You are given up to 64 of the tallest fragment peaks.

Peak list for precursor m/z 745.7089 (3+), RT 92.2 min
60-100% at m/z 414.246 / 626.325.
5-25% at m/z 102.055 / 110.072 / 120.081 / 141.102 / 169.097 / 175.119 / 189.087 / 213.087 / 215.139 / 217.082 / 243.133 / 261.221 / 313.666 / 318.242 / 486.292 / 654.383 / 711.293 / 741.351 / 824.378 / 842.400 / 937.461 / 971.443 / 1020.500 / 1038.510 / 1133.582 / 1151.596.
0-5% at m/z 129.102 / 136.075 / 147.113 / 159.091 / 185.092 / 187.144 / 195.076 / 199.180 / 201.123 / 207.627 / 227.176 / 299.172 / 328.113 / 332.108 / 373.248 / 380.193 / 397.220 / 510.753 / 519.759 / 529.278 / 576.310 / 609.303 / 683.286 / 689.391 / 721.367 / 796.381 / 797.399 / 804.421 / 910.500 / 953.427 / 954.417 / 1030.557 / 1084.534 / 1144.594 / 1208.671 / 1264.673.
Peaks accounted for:
175.119,y1
414.246,y4
207.627,y4^2+
529.278,y5
626.325,y6
313.666,y6^2+
741.351,y7
842.400,y8
971.443,y9
1084.534,y10
217.082,b2
332.108,b3
711.293,b6
824.378,b7
937.461,b8
1038.510,b9
519.759,b9^2+
1151.596,b10
1264.673,b11
397.220,y4-NH3
609.303,y6-NH3
953.427,y9-H2O
954.417,y9-NH3
1020.500,b9-H2O
510.753,b9-H2O^2+
1133.582,b10-H2O
189.087,a2
796.381,a7
141.102,internal-PA-CO
169.097,internal-PA
185.092,internal-DP-CO
187.144,internal-IT-CO
199.180,internal-LI-CO
213.087,internal-DP
215.139,internal-IT
227.176,internal-LI
243.133,internal-LE
328.113,internal-DPD
380.193,internal-LEH
102.055,Imm-E
110.072,Imm-H
Suggested sequence: SEDLEHLITLLETDPDPAAR
Match confidence: 0.99
PTMs: none
Calculated mass: 2234.1067 Da
Error: -0.8 ppm
Share of listed intensity explained: 81%
Bond coverage: 14 of 19
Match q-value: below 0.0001

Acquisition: Organism(s): Drosophila melanogaster. Protease: trypsin. The instrument in this experiment was Q Exactive; ions were fragmented by HCD.